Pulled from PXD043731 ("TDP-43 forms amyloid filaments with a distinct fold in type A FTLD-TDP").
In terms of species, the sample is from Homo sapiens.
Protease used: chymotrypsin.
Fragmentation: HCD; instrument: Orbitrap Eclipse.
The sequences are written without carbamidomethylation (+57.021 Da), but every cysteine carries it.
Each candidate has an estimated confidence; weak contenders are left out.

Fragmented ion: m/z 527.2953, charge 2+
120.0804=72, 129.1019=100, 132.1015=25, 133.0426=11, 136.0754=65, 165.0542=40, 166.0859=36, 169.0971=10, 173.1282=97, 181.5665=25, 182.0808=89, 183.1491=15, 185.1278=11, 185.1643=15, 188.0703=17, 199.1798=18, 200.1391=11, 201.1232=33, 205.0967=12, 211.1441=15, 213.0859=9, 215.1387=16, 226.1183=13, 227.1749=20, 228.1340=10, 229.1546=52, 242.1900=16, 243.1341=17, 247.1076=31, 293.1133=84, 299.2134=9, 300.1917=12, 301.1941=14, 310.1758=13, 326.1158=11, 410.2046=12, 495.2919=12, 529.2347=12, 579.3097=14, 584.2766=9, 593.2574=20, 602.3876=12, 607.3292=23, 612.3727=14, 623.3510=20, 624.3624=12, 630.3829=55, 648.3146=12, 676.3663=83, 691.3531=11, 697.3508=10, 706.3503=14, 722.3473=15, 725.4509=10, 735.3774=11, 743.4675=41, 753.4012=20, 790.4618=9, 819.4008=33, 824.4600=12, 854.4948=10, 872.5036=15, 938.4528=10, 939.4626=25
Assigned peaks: 182.0808 [y1 +Y], 630.3829 [b6], 743.4675 [b7 +I], 872.5036 [b8 +E], 293.1133 [y2-18], 612.3727 [b6-18], 725.4509 [b7-18], 854.4948 [b8-18], 602.3876 [a6], 136.0754 [immonium Y]
Peptide matches:
1. KSLTSIIEY	90%
Calculated mass: 1052.5754 Da; Mass error: +0.6 ppm; Explained intensity: 25%; Backbone bonds with an ion: 3 of 8; Observed mass: 1052.576 Da